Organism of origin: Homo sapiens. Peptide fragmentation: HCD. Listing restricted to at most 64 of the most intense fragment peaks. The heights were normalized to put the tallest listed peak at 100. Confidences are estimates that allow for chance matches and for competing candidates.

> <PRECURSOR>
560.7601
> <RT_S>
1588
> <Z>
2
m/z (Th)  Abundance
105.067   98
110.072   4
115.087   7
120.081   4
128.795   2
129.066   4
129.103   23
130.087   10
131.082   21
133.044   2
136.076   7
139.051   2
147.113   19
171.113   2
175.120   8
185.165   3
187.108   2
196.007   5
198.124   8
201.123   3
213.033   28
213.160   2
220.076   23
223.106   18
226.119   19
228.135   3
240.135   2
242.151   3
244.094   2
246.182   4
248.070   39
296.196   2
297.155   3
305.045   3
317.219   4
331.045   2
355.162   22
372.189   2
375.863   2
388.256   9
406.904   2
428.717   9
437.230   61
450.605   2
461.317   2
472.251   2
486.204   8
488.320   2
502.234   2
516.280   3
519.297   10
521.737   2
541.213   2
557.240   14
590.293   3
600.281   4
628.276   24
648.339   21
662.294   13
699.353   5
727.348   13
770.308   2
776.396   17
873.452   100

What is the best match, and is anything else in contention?
SC(cam)PQEMAAVK
Confidence: 99%
Lower-ranked matches: none in contention

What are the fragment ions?
| m/z | ion |
|---|---|
| 147.11 | y1 |
| 246.18 | y2 |
| 317.22 | y3 |
| 388.26 | y4 |
| 519.30 | y5 |
| 648.34 | y6 |
| 776.40 | y7 |
| 873.45 | y8 |
| 437.23 | y8²⁺ |
| 248.07 | b2 |
| 129.10 | y1-H2O |
| 130.09 | y1-NH3 |
| 428.72 | y8-NH3²⁺ |
| 220.08 | a2 |
| 171.11 | internal-AV |
| 198.12 | internal-PQ-CO |
| 226.12 | internal-PQ |
| 242.15 | internal-AAV |
| 355.16 | internal-PQE |
| 486.20 | internal-PQEM |
| 557.24 | internal-PQEMA |
| 628.28 | internal-PQEMAA |
| 133.04 | Imm-C(cam) |

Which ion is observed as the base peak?
The annotation at m/z 873.452 is y8, which stands for the last 8 residues (PQEMAAVK), charge 1+.

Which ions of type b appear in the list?
b2.

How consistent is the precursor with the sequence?
Against the calculated m/z of 560.7599, the error is +0.3 ppm.